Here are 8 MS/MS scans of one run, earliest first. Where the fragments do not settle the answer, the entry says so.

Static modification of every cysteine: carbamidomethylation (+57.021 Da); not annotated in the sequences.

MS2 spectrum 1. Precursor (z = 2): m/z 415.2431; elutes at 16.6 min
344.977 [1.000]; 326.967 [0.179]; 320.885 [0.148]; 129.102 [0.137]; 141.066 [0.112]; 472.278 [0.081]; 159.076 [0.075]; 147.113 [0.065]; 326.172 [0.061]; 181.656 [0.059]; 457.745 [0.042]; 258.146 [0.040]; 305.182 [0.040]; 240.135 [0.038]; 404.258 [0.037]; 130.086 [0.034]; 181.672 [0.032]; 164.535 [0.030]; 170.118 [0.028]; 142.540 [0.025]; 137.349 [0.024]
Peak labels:
ion	m/z
y1	147.113
y3	305.182
y4	404.258
y1-18	129.102
y1-17	130.086
y5-18^2	258.146
Putative peptide: KAPEVASK (confidence 0.70)

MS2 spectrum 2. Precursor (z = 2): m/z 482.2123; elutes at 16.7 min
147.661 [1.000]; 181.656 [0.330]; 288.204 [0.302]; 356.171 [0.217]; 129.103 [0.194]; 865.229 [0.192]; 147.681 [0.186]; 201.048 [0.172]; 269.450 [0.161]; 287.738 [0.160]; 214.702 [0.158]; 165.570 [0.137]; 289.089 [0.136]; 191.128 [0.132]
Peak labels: no assignments
Putative peptide: no peptide assigned

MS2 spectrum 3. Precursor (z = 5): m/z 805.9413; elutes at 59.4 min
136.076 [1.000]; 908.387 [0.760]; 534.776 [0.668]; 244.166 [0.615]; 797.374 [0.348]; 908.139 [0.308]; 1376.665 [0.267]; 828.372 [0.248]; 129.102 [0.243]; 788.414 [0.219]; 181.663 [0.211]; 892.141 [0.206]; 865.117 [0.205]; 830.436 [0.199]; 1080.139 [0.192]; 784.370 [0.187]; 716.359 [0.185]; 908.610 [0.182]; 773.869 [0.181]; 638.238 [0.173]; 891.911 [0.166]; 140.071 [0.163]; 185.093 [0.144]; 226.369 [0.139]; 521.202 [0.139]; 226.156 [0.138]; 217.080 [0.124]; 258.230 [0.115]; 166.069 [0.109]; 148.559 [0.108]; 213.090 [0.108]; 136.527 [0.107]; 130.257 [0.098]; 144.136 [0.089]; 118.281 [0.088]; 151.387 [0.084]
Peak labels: no assignments
Putative peptide: unassigned

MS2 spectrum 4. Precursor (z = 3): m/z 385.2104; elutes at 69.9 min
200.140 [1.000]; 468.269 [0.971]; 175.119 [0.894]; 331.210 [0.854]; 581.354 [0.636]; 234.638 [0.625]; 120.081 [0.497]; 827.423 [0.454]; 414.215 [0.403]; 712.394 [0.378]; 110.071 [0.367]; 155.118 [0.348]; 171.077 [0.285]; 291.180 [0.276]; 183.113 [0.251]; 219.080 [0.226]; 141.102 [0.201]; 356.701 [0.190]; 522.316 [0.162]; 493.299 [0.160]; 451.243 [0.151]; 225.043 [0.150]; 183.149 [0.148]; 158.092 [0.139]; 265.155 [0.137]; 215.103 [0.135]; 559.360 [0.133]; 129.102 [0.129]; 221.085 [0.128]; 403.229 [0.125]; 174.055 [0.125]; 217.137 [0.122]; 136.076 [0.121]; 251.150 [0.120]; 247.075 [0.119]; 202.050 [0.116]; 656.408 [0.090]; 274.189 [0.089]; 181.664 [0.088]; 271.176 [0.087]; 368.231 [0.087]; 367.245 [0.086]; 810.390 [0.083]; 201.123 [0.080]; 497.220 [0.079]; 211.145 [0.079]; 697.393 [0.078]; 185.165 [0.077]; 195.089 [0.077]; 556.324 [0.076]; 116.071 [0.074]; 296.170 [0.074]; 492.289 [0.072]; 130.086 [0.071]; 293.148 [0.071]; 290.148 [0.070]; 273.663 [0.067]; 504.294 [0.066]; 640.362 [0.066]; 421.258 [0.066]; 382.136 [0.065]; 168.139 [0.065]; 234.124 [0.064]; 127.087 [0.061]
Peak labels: no assignments
Putative peptide: no reliable match

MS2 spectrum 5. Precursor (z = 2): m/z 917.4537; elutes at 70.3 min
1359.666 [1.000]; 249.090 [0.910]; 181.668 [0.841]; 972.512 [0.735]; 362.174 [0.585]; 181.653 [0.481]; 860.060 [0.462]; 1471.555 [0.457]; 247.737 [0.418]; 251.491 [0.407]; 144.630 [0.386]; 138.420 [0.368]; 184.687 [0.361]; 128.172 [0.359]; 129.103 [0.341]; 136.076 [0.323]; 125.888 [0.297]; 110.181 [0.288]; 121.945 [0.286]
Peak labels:
ion	m/z
y10	972.512
y14	1359.666
b2	249.090
b3	362.174
Putative peptide: TM[Oxidation]LLTGDNPESAAAVATR (confidence 0.60)

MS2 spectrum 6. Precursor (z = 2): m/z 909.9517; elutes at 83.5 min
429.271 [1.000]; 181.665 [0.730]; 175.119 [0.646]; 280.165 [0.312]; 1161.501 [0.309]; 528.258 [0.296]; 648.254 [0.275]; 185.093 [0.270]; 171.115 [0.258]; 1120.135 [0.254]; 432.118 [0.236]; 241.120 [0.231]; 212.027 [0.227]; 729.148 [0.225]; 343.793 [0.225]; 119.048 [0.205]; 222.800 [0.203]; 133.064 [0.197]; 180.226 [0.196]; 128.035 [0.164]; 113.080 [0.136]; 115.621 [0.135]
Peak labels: no assignments
Putative peptide: unknown

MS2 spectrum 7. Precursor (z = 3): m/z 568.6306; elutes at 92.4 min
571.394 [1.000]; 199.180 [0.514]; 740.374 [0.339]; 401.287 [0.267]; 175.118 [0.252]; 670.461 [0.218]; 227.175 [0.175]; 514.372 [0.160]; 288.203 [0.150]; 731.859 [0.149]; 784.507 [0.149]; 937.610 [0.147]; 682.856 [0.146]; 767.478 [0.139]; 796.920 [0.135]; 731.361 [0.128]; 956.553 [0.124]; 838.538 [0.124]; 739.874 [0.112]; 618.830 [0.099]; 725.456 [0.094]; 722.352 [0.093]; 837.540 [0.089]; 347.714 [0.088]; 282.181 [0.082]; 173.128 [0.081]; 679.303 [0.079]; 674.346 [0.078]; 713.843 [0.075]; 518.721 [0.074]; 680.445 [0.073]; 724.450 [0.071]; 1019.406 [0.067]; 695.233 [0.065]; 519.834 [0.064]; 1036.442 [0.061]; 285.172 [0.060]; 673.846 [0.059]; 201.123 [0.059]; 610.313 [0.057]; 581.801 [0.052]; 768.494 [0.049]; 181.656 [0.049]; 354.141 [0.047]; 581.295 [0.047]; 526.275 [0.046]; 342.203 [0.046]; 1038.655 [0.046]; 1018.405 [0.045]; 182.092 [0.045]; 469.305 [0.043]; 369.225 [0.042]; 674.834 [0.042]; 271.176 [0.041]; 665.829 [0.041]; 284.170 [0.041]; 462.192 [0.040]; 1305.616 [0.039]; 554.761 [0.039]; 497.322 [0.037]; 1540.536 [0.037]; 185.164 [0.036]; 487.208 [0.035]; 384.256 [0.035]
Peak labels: no assignments
Putative peptide: no confident match

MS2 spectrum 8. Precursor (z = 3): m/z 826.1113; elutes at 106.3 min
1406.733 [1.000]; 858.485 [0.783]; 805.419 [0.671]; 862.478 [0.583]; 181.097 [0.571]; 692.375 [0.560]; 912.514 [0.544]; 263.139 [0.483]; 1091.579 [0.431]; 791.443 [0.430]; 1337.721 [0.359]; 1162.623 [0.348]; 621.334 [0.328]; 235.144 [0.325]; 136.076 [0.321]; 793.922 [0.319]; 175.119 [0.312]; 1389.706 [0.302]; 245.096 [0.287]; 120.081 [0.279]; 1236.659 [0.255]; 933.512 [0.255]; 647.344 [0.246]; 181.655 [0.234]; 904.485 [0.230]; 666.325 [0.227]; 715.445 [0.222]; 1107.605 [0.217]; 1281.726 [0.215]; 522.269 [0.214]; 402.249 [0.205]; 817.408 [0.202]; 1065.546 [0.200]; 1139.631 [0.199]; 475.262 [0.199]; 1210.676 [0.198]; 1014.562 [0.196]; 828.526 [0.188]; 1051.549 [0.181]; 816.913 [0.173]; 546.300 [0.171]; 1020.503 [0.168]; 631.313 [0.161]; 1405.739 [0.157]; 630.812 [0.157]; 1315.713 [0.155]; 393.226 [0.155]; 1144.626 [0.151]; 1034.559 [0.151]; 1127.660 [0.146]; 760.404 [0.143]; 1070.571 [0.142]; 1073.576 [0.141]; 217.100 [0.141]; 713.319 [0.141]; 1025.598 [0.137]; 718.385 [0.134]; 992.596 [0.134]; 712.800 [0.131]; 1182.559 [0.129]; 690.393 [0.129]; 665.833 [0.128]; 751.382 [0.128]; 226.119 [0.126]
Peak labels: no assignments
Putative peptide: not identified

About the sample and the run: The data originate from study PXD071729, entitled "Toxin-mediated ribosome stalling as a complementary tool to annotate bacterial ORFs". Sample organism: Mycobacterium tuberculosis H37Rv. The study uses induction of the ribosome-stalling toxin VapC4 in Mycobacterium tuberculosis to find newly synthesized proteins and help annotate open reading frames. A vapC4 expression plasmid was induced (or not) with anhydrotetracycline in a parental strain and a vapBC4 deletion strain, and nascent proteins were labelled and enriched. The peptides result from digestion with trypsin. Spectra were acquired on Orbitrap Eclipse.